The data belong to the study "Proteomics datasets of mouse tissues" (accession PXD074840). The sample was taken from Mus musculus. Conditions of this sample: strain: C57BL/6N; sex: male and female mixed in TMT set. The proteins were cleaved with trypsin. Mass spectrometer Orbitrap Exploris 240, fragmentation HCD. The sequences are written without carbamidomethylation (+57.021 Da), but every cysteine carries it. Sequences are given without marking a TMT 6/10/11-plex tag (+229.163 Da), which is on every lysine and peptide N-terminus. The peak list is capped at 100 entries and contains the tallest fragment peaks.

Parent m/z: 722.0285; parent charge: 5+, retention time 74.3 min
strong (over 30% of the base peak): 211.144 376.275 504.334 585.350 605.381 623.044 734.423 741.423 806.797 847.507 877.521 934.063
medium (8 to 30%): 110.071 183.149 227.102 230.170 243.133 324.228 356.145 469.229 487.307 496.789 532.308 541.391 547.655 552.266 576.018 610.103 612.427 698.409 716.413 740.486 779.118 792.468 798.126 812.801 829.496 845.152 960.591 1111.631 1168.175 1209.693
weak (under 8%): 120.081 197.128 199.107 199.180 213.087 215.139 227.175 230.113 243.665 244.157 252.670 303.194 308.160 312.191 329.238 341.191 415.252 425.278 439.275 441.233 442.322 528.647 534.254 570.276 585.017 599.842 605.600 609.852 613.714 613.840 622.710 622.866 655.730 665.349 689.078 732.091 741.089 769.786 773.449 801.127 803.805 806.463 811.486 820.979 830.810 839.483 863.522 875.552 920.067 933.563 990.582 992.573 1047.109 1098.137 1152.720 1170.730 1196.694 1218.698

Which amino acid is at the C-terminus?
Lysine (K)

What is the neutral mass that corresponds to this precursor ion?
Applying (m/z − 1.00728) × 5 yields 3605.106 Da.

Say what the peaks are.
376.275 y(1), 504.334 y(2), 252.670 y(2) 2+, 605.381 y(3), 303.194 y(3) 2+, 734.423 y(4), 847.507 y(5), 960.591 y(6), 1170.730 y(8), 329.238 b(1), 442.322 b(2), 541.391 b(3), 612.427 b(4), 740.486 b(5), 439.275 b(6) 2+, 992.573 b(7), 496.789 b(7) 2+, 532.308 b(8) 2+, 613.840 b(9) 2+, 792.468 b(10) 2+, 528.647 b(10) 3+, 820.979 b(11) 2+, 547.655 b(11) 3+, 877.521 b(12) 2+, 585.350 b(12) 3+, 934.063 b(13) 2+, 623.044 b(13) 3+, 1047.109 b(15) 2+, 698.409 b(15) 3+, 1111.631 b(16) 2+, 741.423 b(16) 3+, 1168.175 b(17) 2+, 779.118 b(17) 3+, 1218.698 b(18) 2+, 812.801 b(18) 3+, 845.152 b(19) 3+, 487.307 y(2)-NH3, 244.157 y(2)-NH3 2+, 716.413 y(4)-H2O, 829.496 y(5)-H2O, 415.252 y(5)-H2O 2+, 1152.720 y(8)-H2O, 1209.693 b(18)-H2O 2+, 183.149 int(LP-CO), 197.128 int(LT-H2O), 199.107 int(TP), 199.180 int(LL-CO), 211.144 int(LP), 215.139 int(LT), 227.102 int(PE), 227.175 int(LL), 230.113 int(TQ), 243.133 int(EL), 312.191 int(LTP), 324.228 int(LLP), 356.145 int(PEE), 425.278 int(LTPL), 441.233 int(ELTP), 469.229 int(LPEE), 570.276 int(PEELT), 110.071 immonium H, 230.170 whole tag

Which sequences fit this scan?
VLVAQHDAYKGLLPEELTPLILETQK (confidence 0.99)

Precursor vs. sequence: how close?
We calculate m/z 722.0283, so the error is +0.2 ppm.

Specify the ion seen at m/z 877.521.
The peak at m/z 877.521 is the ion b(12) 2+, which here means the first 12 residues (VLVAQHDAYKGL), charge 2+.

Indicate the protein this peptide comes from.
Electron transfer flavoprotein subunit alpha, mitochondrial (Etfa, Q99LC5), residues 76 to 101.